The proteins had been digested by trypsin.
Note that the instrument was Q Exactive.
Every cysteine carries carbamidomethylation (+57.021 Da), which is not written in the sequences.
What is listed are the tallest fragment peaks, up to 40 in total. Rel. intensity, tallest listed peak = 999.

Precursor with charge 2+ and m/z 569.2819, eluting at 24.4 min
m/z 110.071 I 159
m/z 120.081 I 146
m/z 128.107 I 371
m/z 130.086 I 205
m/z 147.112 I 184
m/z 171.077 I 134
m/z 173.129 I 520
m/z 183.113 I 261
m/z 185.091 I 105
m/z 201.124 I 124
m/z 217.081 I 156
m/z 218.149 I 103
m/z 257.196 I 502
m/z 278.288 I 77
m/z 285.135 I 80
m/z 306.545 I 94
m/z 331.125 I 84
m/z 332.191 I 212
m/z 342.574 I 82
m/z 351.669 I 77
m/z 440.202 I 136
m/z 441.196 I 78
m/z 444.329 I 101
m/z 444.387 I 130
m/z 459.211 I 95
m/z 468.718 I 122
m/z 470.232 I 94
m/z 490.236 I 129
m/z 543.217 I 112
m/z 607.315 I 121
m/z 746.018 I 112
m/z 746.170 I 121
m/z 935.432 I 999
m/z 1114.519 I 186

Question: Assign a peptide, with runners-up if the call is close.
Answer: VTTDNFQNAK (confident)

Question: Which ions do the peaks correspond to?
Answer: 120.081 is imm(F); 130.086 is y1-NH3; 147.112 is y1; 173.129 is a2; 183.113 is b2-H2O; 201.124 is b2; 218.149 is y2; 331.125 is int TDN; 332.191 is y3; 607.315 is y5

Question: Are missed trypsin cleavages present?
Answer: Zero missed sites.

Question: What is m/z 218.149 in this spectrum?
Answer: mz=218.149; ion=y2; description=the last 2 residues (AK), charge 1+

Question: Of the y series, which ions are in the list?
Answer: y1, y2, y3 and y5.

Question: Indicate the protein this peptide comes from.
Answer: DNA gyrase subunit A (gyrA, A0A0B7GWI4, Treponema phagedenis), residues 629 to 638.